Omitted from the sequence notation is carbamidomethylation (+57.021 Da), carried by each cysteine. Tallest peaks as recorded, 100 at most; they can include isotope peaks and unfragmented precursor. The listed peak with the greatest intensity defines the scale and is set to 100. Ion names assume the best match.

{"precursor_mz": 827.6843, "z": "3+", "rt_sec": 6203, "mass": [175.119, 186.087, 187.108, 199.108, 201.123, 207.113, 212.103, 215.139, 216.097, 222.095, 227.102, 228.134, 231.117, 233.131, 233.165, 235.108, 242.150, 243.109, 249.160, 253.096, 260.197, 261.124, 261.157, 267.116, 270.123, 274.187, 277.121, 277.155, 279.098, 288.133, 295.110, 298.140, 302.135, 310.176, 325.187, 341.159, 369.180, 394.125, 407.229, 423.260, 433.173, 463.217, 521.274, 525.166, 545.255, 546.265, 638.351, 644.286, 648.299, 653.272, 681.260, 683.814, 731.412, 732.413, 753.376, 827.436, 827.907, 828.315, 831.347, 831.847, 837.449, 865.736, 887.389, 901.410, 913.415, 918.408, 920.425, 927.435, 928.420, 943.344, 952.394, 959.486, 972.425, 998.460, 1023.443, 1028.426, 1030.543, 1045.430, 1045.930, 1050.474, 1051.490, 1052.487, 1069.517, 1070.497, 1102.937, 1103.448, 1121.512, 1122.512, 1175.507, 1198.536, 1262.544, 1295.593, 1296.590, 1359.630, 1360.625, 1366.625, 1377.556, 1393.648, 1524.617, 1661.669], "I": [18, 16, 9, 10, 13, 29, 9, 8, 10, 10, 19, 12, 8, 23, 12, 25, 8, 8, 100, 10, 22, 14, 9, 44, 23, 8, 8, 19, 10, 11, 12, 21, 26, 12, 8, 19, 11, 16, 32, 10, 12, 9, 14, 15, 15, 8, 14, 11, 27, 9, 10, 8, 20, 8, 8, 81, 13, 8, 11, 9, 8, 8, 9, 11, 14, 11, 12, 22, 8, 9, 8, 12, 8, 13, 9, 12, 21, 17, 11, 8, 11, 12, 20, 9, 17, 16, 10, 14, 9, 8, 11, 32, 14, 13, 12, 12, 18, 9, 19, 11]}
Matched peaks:
260.197: y2 +IK
423.260: y3 +Y
638.351: y5 +TN
753.376: y6 +D
913.415: y7 +C
1028.426: y8 +D
1175.507: y9 +F
1262.544: y10 +S
1377.556: y11 +D
1524.617: y12 +F
1661.669: y13 +H
831.347: y13++
952.394: y15++ +NQ
1045.430: y17++ +GE
1102.937: y18++ +D
277.155: b2 +LY
249.160: a2
831.847: y13++ 13C
1045.930: y17++ 13C
1103.448: y18++ 13C
ID: LYDGENQHFDSFDCDTNYIK
Estimated confidence: 99%
Alternatives: nothing close
Elemental formula: C108H149N27O39S
Monoisotopic mass: 2480.0227 Da
Explained intensity: 24%
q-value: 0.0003
From protein: Lipoprotein (CELE_Y43F8A.2, Q9U2G6)
Taxon: Caenorhabditis elegans
Order not shown by the fragments: L1-Y2, G4-E5, N6-Q7, T16-N17, I19-K20

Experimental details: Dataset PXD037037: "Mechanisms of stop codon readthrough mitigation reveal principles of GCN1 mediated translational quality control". Species in the dataset: Caenorhabditis elegans and Homo sapiens. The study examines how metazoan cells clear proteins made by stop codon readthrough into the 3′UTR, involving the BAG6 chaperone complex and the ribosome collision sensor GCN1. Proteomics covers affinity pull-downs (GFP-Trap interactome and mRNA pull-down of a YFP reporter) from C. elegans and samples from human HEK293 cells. Digest: trypsin. MS instrument: Q Exactive HF | fragmentation: HCD.